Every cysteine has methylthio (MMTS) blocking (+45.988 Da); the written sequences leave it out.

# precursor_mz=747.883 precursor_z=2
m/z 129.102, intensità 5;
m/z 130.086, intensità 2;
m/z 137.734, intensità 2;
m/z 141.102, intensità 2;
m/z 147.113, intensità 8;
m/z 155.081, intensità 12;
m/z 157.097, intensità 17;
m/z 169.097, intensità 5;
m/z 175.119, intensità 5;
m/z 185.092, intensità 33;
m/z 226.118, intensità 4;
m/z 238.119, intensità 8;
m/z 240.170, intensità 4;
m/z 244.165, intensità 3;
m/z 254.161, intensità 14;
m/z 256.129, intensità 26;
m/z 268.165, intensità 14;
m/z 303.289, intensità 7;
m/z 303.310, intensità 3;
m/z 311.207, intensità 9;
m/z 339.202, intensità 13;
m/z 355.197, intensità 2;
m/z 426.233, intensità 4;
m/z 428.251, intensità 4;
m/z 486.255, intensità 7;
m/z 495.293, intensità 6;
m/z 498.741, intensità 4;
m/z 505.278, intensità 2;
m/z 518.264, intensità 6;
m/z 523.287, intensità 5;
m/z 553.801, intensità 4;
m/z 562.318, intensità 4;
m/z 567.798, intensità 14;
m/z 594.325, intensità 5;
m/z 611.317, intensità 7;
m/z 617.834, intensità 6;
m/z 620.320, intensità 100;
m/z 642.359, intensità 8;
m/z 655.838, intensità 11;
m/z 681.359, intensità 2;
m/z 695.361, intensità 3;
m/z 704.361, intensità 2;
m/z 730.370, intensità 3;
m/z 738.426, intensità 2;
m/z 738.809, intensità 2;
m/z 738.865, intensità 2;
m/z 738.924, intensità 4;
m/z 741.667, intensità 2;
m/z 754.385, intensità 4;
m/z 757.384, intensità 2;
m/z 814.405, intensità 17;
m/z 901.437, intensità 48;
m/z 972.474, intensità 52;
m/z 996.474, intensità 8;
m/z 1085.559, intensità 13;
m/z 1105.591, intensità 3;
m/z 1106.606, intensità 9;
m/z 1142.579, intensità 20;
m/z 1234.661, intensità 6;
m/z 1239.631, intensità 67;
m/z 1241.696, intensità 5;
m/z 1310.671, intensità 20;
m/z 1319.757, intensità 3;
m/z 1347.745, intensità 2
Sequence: SPAPGLASGDRPPSVS
Est. probability: 0.99
Modified residues: none | Calculated monoisotopic mass: 1493.7474 Da | Cleavages seen: 12 of 15 | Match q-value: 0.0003 | Protein match: Nuclear receptor corepressor 2 (Ncor2, Q9WU42) | Residues: 2371-2386 | Stretches of unproven order: P12-V15
What each peak is: y13++ = 620.320 | y13 = 1239.631 | y10 = 972.474 | y9 = 901.437 | b2 = 185.092 | b3 = 256.129 | y12 = 1142.579 | y14 = 1310.671 | y8 = 814.405 | a2 = 157.097 | int. PGL = 268.165 | int. RP = 254.161 | int. APGL = 339.202 | y11 = 1085.559 | int. PG = 155.081 | y14++ = 655.838 | y6 = 642.359 | b3-H2O = 238.119 | y13-H2O++ = 611.317 | y5 = 486.255 | a6 = 495.293 | b6 = 523.287 | b7 = 594.325 | int. PA = 169.097 | int. PGLAS = 426.233 | int. APG = 226.118 | b15++ = 695.361 | y7 = 757.384 | b6-H2O = 505.278 | y15++ = 704.361 | int. PA-CO = 141.102 | b8 = 681.359

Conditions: The sample under study is from Mus musculus. Conditions of this sample: strain: TSGFP trophoblast stem cell line; material: trophoblast stem cells; genotype: Tbl1x-3xFlag overexpression; treatment: PD0325901; dose: 3 µM; extract: anti-FLAG co-immunoprecipitation of nuclear extract, on-bead digest; method: Q Exactive HF. Protease for the digest: trypsin. Fragmentation = HCD.